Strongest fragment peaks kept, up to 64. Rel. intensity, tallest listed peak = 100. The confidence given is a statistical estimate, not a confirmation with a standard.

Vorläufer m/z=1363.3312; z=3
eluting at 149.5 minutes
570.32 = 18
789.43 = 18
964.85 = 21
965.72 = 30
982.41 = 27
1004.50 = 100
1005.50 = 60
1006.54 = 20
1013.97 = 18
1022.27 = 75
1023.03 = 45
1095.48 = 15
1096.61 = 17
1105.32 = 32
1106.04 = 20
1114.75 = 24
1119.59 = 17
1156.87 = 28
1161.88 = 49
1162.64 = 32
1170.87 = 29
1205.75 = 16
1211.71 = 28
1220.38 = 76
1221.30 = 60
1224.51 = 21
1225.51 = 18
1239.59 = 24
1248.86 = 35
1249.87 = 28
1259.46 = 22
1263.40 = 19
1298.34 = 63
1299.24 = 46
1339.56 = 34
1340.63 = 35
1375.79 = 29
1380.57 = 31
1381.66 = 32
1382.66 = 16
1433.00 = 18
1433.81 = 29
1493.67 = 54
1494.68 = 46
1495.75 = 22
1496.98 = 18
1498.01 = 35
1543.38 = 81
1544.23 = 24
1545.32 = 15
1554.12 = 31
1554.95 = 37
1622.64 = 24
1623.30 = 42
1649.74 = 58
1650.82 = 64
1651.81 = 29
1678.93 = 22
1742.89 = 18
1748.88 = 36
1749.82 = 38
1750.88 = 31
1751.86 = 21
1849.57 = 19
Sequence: (+42.01)-MEATLEQHLEDTMK(+229.16)NPSIVGVLC(+57.02)TDSQGLNLGC(+57.02)R (prob. 99%)
Mods: acetylation on the N-terminus, a TMT 6/10/11-plex tag on K14, carbamidomethylation on C23 and carbamidomethylation on C33
Monoisotopic mass: 4086.9686 Da
Backbone bonds with an ion: 17 of 33
From protein: Ragulator complex protein LAMTOR5 (LAMTOR5, O43504)
Residues: 1-34
Species: Homo sapiens
Observed mass: 4086.972 Da
Fragment annotation: b5-H2O = 570.32, y7 = 789.43, b14++ = 964.85, b8 = 982.41, y9 = 1004.50, y9 13C = 1005.50, b15++ = 1022.27, b9 = 1095.48, y10 = 1119.59, b18++ = 1170.87, b19++ or y11 = 1220.38, b10 = 1224.51, b10 13C = 1225.51, b20++ = 1248.86, y21++ = 1259.46, b21++ = 1298.34, b11 = 1339.56, b11 13C = 1340.63, y12 = 1380.57, y12 13C = 1381.66, y24++ = 1433.00, y13 = 1493.67, y13 13C = 1494.68, y26++ = 1554.12, y27++ = 1622.64, y15 = 1649.74, y15 13C = 1650.82, b28++ = 1678.93, y16 = 1748.88, y16 13C = 1749.82

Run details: Taxonomy: Homo sapiens. Digestion protease: trypsin. Spectra were acquired by CID fragmentation; the instrument was Orbitrap Fusion Lumos. MS2 resolution: low (0.5 m/z tolerance).